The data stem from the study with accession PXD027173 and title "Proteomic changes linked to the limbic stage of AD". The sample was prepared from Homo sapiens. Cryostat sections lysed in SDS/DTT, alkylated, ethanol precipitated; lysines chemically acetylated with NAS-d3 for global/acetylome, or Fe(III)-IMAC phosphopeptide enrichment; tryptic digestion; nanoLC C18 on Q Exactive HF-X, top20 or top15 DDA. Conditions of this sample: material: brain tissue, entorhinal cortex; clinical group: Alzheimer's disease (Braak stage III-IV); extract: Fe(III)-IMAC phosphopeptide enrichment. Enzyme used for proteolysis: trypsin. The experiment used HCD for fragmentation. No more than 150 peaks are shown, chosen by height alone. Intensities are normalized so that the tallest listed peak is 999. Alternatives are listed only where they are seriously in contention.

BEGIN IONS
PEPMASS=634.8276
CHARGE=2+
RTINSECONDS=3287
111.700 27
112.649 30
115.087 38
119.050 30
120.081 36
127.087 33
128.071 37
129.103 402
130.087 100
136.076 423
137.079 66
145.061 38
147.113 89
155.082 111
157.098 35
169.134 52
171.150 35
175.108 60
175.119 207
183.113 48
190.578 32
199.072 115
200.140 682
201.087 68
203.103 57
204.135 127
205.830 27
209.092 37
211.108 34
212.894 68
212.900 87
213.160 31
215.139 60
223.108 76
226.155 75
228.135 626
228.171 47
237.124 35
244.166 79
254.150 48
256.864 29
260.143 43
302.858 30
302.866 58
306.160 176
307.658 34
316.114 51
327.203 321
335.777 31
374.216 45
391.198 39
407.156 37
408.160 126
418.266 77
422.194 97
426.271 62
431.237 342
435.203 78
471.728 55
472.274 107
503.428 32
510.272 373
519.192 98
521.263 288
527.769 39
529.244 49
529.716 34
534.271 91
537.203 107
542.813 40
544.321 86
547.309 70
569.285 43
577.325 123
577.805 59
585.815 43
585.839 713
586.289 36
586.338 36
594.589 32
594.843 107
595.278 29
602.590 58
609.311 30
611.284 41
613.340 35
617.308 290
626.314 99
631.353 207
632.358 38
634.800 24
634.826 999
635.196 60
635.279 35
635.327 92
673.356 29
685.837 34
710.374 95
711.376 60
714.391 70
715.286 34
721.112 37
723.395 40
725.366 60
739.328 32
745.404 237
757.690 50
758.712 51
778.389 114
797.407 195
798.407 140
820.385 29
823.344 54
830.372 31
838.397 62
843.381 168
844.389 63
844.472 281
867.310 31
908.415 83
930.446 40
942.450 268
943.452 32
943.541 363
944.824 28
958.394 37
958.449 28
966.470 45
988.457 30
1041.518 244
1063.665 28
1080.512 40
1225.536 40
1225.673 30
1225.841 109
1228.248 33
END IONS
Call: NIVVKT[Phospho]VEMR
Probability correct: 99%
Modifications: phosphorylation on T6 | Elemental formula: C51H94N15O18PS | Bond coverage: 9 of 9 | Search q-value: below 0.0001 | From protein: Glial fibrillary acidic protein (GFAP, P14136) | Organism: Homo sapiens | Residues whose order the peaks leave open: none
Ions assigned:
- 175.119: y1
- 200.140: a2
- 211.108: b2-NH3
- 213.160: int. IV
- 228.135: b2
- 228.171: int. VK
- 306.160: y2
- 327.203: b3
- 422.194: y6^2+
- 426.271: b4
- 435.203: y3
- 471.728: y7^2+
- 472.274: y8-H3PO4^2+
- 521.263: y8^2+
- 534.271: y4
- 577.805: y9^2+
- 585.839: precursor-H3PO4^2+
- 586.338: precursor-H3PO4^2+ isotope
- 617.308: y5-H3PO4
- 626.314: precursor-NH3^2+
- 634.826: precursor^2+
- 635.327: precursor^2+ isotope
- 715.286: y5
- 745.404: y6-H3PO4
- 843.381: y6
- 844.389: y6 isotope
- 844.472: y7-H3PO4
- 942.450: y7
- 943.452: y7 isotope
- 943.541: y8-H3PO4
- 1041.518: y8